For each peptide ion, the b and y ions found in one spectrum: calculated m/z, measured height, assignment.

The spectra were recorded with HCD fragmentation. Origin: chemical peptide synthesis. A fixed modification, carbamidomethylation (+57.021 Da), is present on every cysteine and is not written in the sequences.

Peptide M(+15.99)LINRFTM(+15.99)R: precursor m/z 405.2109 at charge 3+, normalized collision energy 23
175.119 2 y1
261.127 6 b2
322.154 3 y2
363.689 3 y5(2+)
374.211 3 b3
420.711 38 y6(2+)
423.202 4 y3
477.253 100 y7(2+)
533.795 30 y8(2+)
570.270 2 y4

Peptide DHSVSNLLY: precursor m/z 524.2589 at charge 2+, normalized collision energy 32
182.081 37 y1
253.093 9 b2
295.165 15 y2
340.125 7 b3
377.180 2 b7(2+)
439.194 12 b4
526.226 6 b5
640.269 70 b6
753.353 100 b7
866.437 8 b8

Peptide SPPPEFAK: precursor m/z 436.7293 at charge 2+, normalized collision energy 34
147.113 6 y1
185.092 23 b2
218.150 4 y2
282.145 2 b3
296.160 3 y5(2+)
344.687 17 y6(2+)
365.218 11 y3
393.213 9 y7(2+)
494.261 4 y4
591.314 37 y5
688.366 100 y6

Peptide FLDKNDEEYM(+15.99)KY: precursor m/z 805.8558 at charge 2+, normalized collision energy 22
182.081 3 y1
261.160 26 b2
310.176 66 y2
376.187 25 b3
457.212 34 y3
504.282 17 b4
577.754 12 b9(2+)
618.266 30 y9(2+)
620.275 49 y4
651.271 13 b10(2+)
675.780 97 y10(2+)
715.319 100 b11(2+)
732.322 33 y11(2+)
733.352 41 b6
749.317 23 y5
862.394 26 b7
878.360 40 y6
991.437 59 b8
993.387 19 y7
1107.430 51 y8
1154.500 50 b9
1235.525 17 y9
1301.535 88 b10
1350.552 39 y10